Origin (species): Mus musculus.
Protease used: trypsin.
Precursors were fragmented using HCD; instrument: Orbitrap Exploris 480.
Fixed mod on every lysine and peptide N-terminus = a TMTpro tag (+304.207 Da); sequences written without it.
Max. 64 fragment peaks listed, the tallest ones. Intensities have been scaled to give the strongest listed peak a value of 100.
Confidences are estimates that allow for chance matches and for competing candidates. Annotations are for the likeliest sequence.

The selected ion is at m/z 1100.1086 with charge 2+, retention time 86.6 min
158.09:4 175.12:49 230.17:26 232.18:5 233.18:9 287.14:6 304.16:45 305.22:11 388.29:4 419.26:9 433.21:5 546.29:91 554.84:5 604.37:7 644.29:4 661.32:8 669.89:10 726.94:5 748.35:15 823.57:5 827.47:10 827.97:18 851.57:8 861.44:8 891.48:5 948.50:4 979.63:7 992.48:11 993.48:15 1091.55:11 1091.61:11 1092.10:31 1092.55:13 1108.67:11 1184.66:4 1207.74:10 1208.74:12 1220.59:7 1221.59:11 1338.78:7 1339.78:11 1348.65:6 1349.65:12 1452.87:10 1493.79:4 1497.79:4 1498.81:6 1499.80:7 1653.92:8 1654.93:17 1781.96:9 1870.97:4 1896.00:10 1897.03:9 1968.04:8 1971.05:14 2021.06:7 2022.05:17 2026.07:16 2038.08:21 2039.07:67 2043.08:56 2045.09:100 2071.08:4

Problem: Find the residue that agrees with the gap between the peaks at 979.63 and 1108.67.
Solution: The interval measures 129.04 and matches glutamate (E), residue mass 129.04.

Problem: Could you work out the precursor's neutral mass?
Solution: A neutral mass of 2198.203 Da follows from (m/z − 1.00728) × 2.

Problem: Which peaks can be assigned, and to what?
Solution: 175.12 y1 +R | 304.16 y2 +E | 433.21 y3 +E | 546.29 y4 +L | 661.32 y5 +D | 748.35 y6 +S | 861.44 y7 +I | 992.48 y8 +M | 1091.55 y9 +V | 1220.59 y10 +E | 1348.65 y11 +Q | 419.26 b1 +N | 851.57 b2 +K | 979.63 b3 +Q | 1108.67 b4 +E | 1207.74 b5 +V | 1338.78 b6 +M | 669.89 b6^2 | 1653.92 b9 +ISD | 827.47 b9^2 | 158.09 y1-NH3 | 287.14 y2-NH3 | 644.29 y5-NH3 | 823.57 a2 | 305.22 cleaved tag | 827.97 b9^2 isotope | 1092.55 y9 isotope | 1208.74 b5 isotope | 1339.78 b6 isotope

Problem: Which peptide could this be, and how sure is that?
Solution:
1. NKQEVMISDLEER (confidence 99%)

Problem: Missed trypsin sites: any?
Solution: Count: 1. Location: after K2.